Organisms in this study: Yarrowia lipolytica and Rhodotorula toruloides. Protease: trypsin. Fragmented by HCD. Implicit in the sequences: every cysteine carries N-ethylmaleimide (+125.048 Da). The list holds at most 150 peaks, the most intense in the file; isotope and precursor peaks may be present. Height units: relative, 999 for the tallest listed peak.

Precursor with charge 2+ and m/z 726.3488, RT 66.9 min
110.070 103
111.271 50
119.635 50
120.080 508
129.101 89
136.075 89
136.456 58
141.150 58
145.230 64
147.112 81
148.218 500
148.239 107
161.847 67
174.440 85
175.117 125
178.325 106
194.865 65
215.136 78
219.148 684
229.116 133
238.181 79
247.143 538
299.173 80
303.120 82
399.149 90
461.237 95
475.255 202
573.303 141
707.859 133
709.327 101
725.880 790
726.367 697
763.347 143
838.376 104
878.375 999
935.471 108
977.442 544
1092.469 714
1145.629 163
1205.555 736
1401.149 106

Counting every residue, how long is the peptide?
13 residues in total.

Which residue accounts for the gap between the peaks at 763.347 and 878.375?
The gap equals 115.028 and corresponds to aspartate (D), which has a residue mass of 115.027.

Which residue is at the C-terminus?
Arginine, R.

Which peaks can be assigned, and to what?
  175.12 y1
  763.35 y7
  878.38 y8
  977.44 y9
  1092.47 y10
  1205.56 y11
  247.14 b2
  475.26 b4
  219.15 a2
  229.12 int. LD
  120.08 immonium F

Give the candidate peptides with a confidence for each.
FVLDVDGNSWSGR
Estimated probability: 99%